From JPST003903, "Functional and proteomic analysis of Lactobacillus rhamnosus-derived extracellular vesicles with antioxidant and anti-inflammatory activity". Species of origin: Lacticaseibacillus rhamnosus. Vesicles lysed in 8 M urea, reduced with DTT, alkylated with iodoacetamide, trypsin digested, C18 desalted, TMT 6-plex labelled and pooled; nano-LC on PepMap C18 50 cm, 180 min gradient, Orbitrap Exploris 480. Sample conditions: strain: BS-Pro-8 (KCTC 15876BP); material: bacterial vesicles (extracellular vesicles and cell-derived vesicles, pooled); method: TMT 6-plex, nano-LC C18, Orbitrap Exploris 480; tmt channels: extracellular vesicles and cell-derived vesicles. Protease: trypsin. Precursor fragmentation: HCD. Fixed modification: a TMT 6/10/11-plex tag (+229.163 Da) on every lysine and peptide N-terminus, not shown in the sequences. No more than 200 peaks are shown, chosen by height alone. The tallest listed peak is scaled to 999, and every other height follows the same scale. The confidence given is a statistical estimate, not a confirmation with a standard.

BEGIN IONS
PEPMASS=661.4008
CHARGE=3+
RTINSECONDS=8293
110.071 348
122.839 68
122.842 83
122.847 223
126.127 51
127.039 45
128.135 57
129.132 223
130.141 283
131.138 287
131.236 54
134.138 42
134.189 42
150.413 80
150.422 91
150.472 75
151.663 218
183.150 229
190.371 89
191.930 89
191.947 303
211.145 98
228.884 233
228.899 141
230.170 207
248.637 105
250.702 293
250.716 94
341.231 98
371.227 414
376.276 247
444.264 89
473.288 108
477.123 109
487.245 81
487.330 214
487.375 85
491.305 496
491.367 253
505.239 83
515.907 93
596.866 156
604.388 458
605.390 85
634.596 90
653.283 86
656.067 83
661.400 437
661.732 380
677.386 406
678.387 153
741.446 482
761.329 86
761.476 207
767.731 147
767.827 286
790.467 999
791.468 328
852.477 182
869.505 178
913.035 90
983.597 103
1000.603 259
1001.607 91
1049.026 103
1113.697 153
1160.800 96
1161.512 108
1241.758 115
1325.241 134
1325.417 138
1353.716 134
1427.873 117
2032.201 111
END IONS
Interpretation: TAAFGLPILQHIDK
Certainty: 0.99
Elemental formula: C87[13C]8H154N20[15N]2O23; Error: +2.0 ppm; Intensity explained: 59%; Source protein: DEAD-box ATP-dependent RNA helicase CshA (cshA, A0A0D6U556); Organism: Lacticaseibacillus rhamnosus; Residues the ladder does not order: T1-A3, F4-G5, P7-I8
Interpreted peaks: 110.07: imm. H, 126.13: reporter ion, 128.14: reporter ion, 129.13: reporter ion, 130.14: reporter ion, 131.14: reporter ion, 183.15: internal-LP-CO, 211.15: internal-LP, 230.17: cleaved tag, 371.23: y_4 2+, 376.28: y_1, 473.29: b_3, 491.31: y_2, 596.87: y_8 2+, 604.39: y_3, 605.39: y_3 isotope, 661.40: prec 3+, 661.73: prec 3+ isotope, 677.39: b_5, 678.39: b_5 isotope, 741.45: y_4, 790.47: b_6, 791.47: b_6 isotope, 852.48: y_5-NH3, 869.51: y_5, 1000.60: b_8, 1001.61: b_8 isotope, 1113.70: b_9, 1241.76: b_10